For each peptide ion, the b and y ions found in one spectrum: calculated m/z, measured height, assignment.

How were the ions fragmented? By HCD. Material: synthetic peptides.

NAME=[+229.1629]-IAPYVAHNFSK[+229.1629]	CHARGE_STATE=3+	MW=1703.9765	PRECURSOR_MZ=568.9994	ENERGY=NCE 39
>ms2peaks
343.254/34 "b1+"
376.276/52 "y1+"
414.291/100 "b2+"
431.243/30 "y5++"
463.308/72 "y2+"
466.761/5 "y6++"
491.290/13 "b7++"
511.344/10 "b3+"
516.295/2 "y7++"
548.311/21 "b8++"
597.827/2 "y8++"
610.376/72 "y3+"
621.845/2 "b9++"
674.407/97 "b4+"
681.872/4 "y10++"
724.419/88 "y4+"
773.476/76 "b5+"
844.513/67 "b6+"
861.478/14 "y5+"
981.572/2 "b7+"
1031.583/1 "y7+"

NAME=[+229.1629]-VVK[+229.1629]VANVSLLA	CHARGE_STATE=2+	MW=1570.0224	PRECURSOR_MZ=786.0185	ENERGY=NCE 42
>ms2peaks
203.139/7 "y2+"
329.239/16 "b1+"
428.307/10 "b2+"
478.339/26 "b5++"
535.360/100 "b6++"
584.895/42 "b7++"
628.411/64 "b8++"
684.953/5 "b9++"
741.495/3 "b10++"
785.565/5 "b3+"
884.633/3 "b4+"
955.670/2 "b5+"
1069.713/5 "b6+"
1168.782/2 "b7+"
1255.814/2 "b8+"

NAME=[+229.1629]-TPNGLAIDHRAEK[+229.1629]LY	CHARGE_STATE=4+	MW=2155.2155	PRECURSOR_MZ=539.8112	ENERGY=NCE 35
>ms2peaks
182.081/7 "y1+"
331.218/35 "b1+"
382.559/2 "y7+++"
420.901/2 "y8+++"
426.755/2 "y5++"
458.596/3 "y9+++"
482.275/4 "y10+++"
504.806/3 "y6++"
542.314/8 "b3+"
573.335/100 "y7++"
599.335/74 "b4+"
630.849/29 "y8++"
652.423/3 "y3+"
687.391/25 "y9++"
688.386/8 "b11++"
712.419/13 "b5+"
722.909/60 "y10++"
779.451/3 "y11++"
781.466/2 "y4+"
783.456/7 "b6+"
807.962/3 "y12++"
852.503/4 "y5+"

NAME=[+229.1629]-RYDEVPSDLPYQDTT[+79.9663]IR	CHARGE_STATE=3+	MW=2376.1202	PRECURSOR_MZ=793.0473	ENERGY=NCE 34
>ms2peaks
175.119/17 "y1+"
288.203/16 "y2+"
332.684/28 "b3++"
386.271/2 "b1+"
397.206/25 "b4++"
446.740/13 "b5++"
495.266/5 "b6++"
538.782/6 "b7++"
596.296/100 "b8++"
652.838/19 "b9++"
664.362/8 "b3+"
701.364/7 "b10++"
782.896/3 "b11++"
892.473/12 "b5+"
904.439/3 "b13++"
1073.466/3 "y8+"
1191.584/25 "b8+"
1304.668/7 "b9+"

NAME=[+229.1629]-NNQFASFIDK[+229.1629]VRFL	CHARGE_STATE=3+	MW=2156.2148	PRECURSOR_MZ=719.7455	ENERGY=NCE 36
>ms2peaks
132.102/4 "y1+"
344.213/16 "b1+"
435.271/8 "y3+"
446.303/100 "y5++"
458.256/13 "b2+"
503.816/7 "y6++"
560.358/7 "y7++"
586.315/34 "b3+"
677.408/12 "y9++"
712.927/15 "y10++"
733.383/21 "b4+"
786.461/9 "y11++"
804.420/20 "b5+"
812.448/8 "b10++"
850.490/8 "y12++"
861.983/14 "b11++"
891.452/26 "b6+"
907.512/10 "y13++"
1006.625/17 "y6+"
1038.521/10 "b7+"
1119.709/7 "y7+"
1266.632/21 "b9+"
1424.846/8 "y10+"

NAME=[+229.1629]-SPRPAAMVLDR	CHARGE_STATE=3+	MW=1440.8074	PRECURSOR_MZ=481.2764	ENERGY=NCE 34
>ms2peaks
175.119/100 "y1+"
285.682/52 "b3++"
290.146/3 "y2+"
317.202/16 "b1+"
369.727/2 "b5++"
403.230/7 "y3+"
405.245/5 "b6++"
436.737/5 "y8++"
470.765/10 "b7++"
502.298/6 "y4+"
520.300/13 "b8++"
563.313/3 "y10++"
576.842/6 "b9++"
633.339/5 "y5+"
634.355/32 "b10++"
704.376/6 "y6+"
775.413/3 "y7+"
872.466/11 "y8+"

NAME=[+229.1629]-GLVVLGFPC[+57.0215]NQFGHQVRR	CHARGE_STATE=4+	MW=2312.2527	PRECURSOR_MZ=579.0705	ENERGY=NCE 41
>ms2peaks
175.119/26 "y1+"
287.192/10 "b1+"
331.220/2 "y2+"
348.207/1 "y5++"
376.717/2 "y6++"
400.276/53 "b2+"
450.252/3 "y7++"
466.898/6 "y11+++"
499.344/100 "b3+"
514.281/4 "y8++"
558.347/3 "y4+"
571.302/12 "y9++"
598.413/87 "b4+"
651.318/25 "y10++"
699.844/57 "y11++"
711.497/12 "b5+"
752.427/2 "y6+"
768.518/34 "b6+"
773.378/6 "y12++"
801.889/22 "y13++"
858.431/8 "y14++"

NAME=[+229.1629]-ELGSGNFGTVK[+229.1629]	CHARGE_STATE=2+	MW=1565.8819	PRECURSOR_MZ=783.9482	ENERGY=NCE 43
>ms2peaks
359.213/100 "b1+"
376.276/59 "y1+"
472.297/26 "b2+"
475.344/19 "y2+"
476.277/1 "y7++"
529.318/20 "b3+"
576.392/9 "y3+"
616.350/9 "b4+"
633.413/17 "y4+"
673.372/8 "b5+"
780.482/7 "y5+"
787.415/20 "b6+"
894.525/2 "y6+"
934.483/5 "b7+"
951.546/3 "y7+"
991.505/6 "b8+"
1038.578/2 "y8+"
1092.552/5 "b9+"
1095.600/5 "y9+"
1191.621/2 "b10+"
1208.684/3 "y10+"

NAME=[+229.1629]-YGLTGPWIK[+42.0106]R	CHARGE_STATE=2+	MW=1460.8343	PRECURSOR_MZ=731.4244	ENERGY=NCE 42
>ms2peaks
175.119/100 "y1+"
345.224/18 "y2+"
393.234/33 "b1+"
450.255/42 "b2+"
458.309/6 "y3+"
563.339/28 "b3+"
644.388/2 "y4+"
664.387/18 "b4+"
721.408/50 "b5+"
741.441/6 "y5+"
798.462/12 "y6+"
818.461/4 "b6+"
899.510/9 "y7+"
1004.540/14 "b7+"
1012.594/3 "y8+"
1069.615/15 "y9+"
1117.624/3 "b8+"

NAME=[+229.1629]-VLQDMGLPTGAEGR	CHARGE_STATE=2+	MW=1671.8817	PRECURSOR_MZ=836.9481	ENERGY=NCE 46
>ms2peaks
175.119/62 "y1+"
232.140/59 "y2+"
329.239/100 "b1+"
361.183/6 "y3+"
432.220/5 "y4+"
442.323/35 "b2+"
489.242/13 "y5+"
570.381/15 "b3+"
590.289/4 "y6+"
685.408/68 "b4+"
687.342/19 "y7+"
816.449/14 "b5+"
857.448/13 "y9+"
873.470/29 "b6+"
986.554/4 "b7+"
988.488/20 "y10+"
1103.515/2 "y11+"
1231.574/1 "y12+"
1344.658/2 "y13+"

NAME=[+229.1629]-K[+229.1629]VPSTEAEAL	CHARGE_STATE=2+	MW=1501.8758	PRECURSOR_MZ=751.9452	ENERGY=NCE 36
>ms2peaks
132.102/10 "y1+"
203.139/9 "y2+"
486.318/12 "b5++"
550.839/88 "b6++"
586.358/65 "b7++"
650.879/100 "b8++"
686.398/23 "b9++"
686.497/15 "b2+"
817.394/2 "y8+"
870.581/2 "b4+"
971.629/1 "b5+"
1100.672/5 "b6+"
1171.709/3 "b7+"
1300.751/2 "b8+"

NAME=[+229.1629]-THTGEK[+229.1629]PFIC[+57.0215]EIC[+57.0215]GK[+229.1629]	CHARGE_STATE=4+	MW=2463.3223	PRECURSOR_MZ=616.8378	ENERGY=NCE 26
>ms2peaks
285.166/1 "b3++"
297.168/24 "y3++"
353.710/8 "y4++"
371.554/3 "b6+++"
376.276/8 "y1+"
378.198/2 "b5++"
403.905/1 "b7+++"
433.297/45 "y2+"
452.927/10 "b8+++"
468.277/2 "b2+"
490.622/17 "b9+++"
498.246/3 "y6++"
543.966/17 "b10+++"
556.827/26 "b6++"
586.980/98 "b11+++"
593.328/100 "y3+"
605.353/2 "b7++"
624.674/34 "b12+++"
676.849/2 "y9++"
678.018/8 "b13+++"
678.887/9 "b8++"
697.025/1 "b14+++"
706.412/15 "y4+"
735.429/23 "b9++"
755.389/1 "b5+"
815.445/10 "b10++"
835.455/7 "y5+"
879.966/55 "b11++"
936.508/23 "b12++"
995.485/4 "y6+"

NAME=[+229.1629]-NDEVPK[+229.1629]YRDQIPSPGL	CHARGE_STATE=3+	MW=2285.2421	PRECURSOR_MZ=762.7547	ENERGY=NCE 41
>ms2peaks
132.102/4 "y1+"
189.123/8 "y2+"
286.176/100 "y3+"
344.213/14 "b1+"
373.208/8 "y4+"
459.240/54 "b2+"
470.261/4 "y5+"
571.335/9 "b6++"
583.345/1 "y6+"
588.283/53 "b3+"
652.866/5 "b7++"
687.351/22 "b4+"
730.917/4 "b8++"
788.430/28 "b9++"
800.456/4 "y12++"
852.459/14 "b10++"
909.002/3 "b11++"
957.528/3 "b12++"
1145.595/1 "y10+"
1599.906/3 "y12+"